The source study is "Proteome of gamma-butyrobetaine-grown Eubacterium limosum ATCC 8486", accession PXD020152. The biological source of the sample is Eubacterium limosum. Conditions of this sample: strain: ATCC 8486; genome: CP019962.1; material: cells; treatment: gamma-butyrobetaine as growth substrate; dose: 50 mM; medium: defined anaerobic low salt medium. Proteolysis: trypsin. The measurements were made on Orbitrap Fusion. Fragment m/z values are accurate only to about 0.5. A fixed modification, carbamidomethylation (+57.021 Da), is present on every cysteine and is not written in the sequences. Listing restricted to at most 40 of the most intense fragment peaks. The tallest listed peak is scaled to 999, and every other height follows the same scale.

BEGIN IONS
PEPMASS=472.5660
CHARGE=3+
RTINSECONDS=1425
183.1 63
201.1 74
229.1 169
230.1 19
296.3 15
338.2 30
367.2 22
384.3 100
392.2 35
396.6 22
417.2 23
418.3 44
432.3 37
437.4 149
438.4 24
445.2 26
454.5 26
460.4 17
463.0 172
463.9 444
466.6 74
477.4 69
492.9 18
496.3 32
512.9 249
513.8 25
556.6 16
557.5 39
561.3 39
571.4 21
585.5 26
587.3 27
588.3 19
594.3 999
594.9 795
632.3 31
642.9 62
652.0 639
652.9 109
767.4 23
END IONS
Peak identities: y(7) 767.4, y(7)++ 384.3, y(9)++ +GE 477.4, y(10)++ +A 512.9, y(11)++ +Y 594.3, y(12)++ +D 652.0, b(2) +ID 229.1, b(3) +Y 392.2, b(4) +A 463.0, b(4)-H2O 445.2, a(2) 201.1
Matches:
1. IDYAGEGPESLHK 90%
Modifications: none | Chemical formula: C62H94N16O22 | Monoisotopic mass: 1414.6729 Da | Precursor mass error: +2.3 ppm | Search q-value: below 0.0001 | Neutral mass: 1414.676 Da | Residues whose order the peaks leave open: G5-E6, G7-K13